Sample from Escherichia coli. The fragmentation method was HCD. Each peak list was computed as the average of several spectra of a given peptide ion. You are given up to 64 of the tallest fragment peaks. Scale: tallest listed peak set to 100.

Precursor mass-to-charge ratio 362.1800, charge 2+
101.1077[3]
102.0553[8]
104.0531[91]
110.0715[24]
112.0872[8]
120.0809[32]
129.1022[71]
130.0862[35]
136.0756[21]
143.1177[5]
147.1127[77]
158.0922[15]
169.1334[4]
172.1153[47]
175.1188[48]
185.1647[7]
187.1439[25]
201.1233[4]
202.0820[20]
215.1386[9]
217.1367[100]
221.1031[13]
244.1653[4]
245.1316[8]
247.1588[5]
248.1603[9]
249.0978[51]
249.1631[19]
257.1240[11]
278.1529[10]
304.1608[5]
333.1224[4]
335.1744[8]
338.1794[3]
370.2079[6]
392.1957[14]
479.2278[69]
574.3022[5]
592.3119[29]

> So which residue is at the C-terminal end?
Lysine (K).

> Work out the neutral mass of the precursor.
Computed: 722.345 Da. Method: (m/z − 1.00728) × 2.

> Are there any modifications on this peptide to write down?
Nope.

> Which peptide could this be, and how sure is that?
MLSGGMK, 99%

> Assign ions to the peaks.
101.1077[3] imm(K)
102.0553[8] n/a
104.0531[91] imm(M)
110.0715[24] n/a
112.0872[8] n/a
120.0809[32] n/a
129.1022[71] y1-H2O
130.0862[35] y1-NH3
136.0756[21] n/a
143.1177[5] n/a
147.1127[77] y1
158.0922[15] n/a
169.1334[4] n/a
172.1153[47] n/a
175.1188[48] n/a
185.1647[7] n/a
187.1439[25] n/a
201.1233[4] internal-LS
202.0820[20] internal-SGG
215.1386[9] n/a
217.1367[100] a2
221.1031[13] n/a
244.1653[4] n/a
245.1316[8] b2
247.1588[5] n/a
248.1603[9] n/a
249.0978[51] n/a
249.1631[19] n/a
257.1240[11] n/a
278.1529[10] y2
304.1608[5] n/a
333.1224[4] internal-SGGM
335.1744[8] y3
338.1794[3] n/a
370.2079[6] n/a
392.1957[14] y4
479.2278[69] y5
574.3022[5] y6-H2O
592.3119[29] y6